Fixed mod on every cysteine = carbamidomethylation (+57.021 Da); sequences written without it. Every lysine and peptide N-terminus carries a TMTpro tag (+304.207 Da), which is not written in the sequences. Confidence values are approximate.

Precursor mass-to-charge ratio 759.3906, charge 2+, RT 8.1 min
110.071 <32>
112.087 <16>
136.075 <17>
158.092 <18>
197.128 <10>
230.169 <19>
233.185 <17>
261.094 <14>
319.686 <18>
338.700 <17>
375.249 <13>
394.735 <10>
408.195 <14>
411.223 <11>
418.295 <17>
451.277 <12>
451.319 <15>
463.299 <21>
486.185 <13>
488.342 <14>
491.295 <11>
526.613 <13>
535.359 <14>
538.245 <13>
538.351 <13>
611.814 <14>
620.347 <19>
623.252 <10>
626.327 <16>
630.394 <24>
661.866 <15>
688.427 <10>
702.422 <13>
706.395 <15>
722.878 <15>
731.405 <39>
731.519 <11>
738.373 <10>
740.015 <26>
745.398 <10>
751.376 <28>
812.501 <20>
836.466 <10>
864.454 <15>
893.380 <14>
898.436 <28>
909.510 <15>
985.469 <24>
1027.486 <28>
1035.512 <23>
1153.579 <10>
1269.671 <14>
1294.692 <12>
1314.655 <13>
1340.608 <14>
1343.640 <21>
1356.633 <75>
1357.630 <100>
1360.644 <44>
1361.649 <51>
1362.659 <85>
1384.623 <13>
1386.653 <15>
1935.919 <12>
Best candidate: WEMIYSGATR
Est. probability: 0.99
Modifications: only the fixed ones | Error: -0.2 ppm | Explained intensity: 18% | Backbone bonds with an ion: 5 of 9 | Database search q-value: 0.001 | Protein match: Fibronectin type-III domain-containing protein 3A (FNDC3A, Q9Y2H6) | Residues: 612-621 | Organism: Homo sapiens | Observed mass: 1516.767 Da | Order not shown by the fragments: Y5-T9
Annotation:
110.071 <32> = n/a
112.087 <16> = immonium R-17
136.075 <17> = immonium Y
158.092 <18> = y1-17
197.128 <10> = n/a
230.169 <19> = n/a
233.185 <17> = n/a
261.094 <14> = n/a
319.686 <18> = n/a
338.700 <17> = n/a
375.249 <13> = n/a
394.735 <10> = n/a
408.195 <14> = n/a
411.223 <11> = n/a
418.295 <17> = n/a
451.277 <12> = n/a
451.319 <15> = n/a
463.299 <21> = a1
486.185 <13> = n/a
488.342 <14> = n/a
491.295 <11> = b1
526.613 <13> = n/a
535.359 <14> = n/a
538.245 <13> = n/a
538.351 <13> = n/a
611.814 <14> = n/a
620.347 <19> = b2
623.252 <10> = n/a
626.327 <16> = n/a
630.394 <24> = n/a
661.866 <15> = n/a
688.427 <10> = n/a
702.422 <13> = n/a
706.395 <15> = n/a
722.878 <15> = n/a
731.405 <39> = n/a
731.519 <11> = n/a
738.373 <10> = n/a
740.015 <26> = n/a
745.398 <10> = n/a
751.376 <28> = b3
812.501 <20> = n/a
836.466 <10> = a4
864.454 <15> = b4
893.380 <14> = n/a
898.436 <28> = y8
909.510 <15> = n/a
985.469 <24> = n/a
1027.486 <28> = y9
1035.512 <23> = n/a
1153.579 <10> = b7-18
1269.671 <14> = n/a
1294.692 <12> = n/a
1314.655 <13> = n/a
1340.608 <14> = n/a
1343.640 <21> = b9
1356.633 <75> = n/a
1357.630 <100> = n/a
1360.644 <44> = n/a
1361.649 <51> = n/a
1362.659 <85> = n/a
1384.623 <13> = n/a
1386.653 <15> = n/a
1935.919 <12> = n/a

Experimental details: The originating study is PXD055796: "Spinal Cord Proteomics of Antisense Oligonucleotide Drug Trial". Sample from Homo sapiens. Sample conditions: run type: fraction series; material: spinal cord tissue; extract: high-pH reversed-phase peptide fraction; fraction: 05. Cleaved with trypsin. Spectra were recorded on Orbitrap Astral using HCD fragmentation.